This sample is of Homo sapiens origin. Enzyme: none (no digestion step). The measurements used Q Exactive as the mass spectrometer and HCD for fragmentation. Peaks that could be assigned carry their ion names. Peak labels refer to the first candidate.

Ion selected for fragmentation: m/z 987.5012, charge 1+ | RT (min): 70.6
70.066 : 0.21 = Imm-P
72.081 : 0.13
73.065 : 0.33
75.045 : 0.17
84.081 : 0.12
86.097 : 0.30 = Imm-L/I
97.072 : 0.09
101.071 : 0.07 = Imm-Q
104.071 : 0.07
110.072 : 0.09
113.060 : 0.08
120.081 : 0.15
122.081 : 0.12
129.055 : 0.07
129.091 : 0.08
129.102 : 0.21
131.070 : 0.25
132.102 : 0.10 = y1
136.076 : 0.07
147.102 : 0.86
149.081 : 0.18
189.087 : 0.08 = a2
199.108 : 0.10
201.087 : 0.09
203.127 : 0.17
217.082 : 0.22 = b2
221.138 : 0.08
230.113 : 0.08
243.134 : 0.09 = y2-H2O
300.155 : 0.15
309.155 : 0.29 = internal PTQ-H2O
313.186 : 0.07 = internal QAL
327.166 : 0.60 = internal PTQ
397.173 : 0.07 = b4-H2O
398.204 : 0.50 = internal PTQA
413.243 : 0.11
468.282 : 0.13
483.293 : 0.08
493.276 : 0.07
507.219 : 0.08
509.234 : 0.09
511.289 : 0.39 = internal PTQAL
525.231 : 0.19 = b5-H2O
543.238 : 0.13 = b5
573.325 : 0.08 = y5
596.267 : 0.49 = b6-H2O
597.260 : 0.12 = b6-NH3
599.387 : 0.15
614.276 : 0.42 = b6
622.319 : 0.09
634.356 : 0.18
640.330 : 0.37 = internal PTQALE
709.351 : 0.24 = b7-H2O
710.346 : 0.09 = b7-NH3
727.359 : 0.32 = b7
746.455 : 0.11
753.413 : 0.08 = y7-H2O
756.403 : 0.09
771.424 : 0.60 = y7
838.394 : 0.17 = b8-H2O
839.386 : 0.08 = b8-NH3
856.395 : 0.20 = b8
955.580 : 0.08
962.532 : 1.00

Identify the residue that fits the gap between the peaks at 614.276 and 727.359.
A residue mass of 113.084, that of leucine or isoleucine (L/I), matches the observed gap of 113.083.

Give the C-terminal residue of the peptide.
Leucine or isoleucine, L/I.

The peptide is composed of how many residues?
9 residues.

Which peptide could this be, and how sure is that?
SEPTQALEL 99%

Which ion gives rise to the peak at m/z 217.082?
m/z: 217.082 | Ion: b2 | Description: the first 2 residues (SE), charge 1+

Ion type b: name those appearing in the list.
b2, b5, b6, b7 and b8.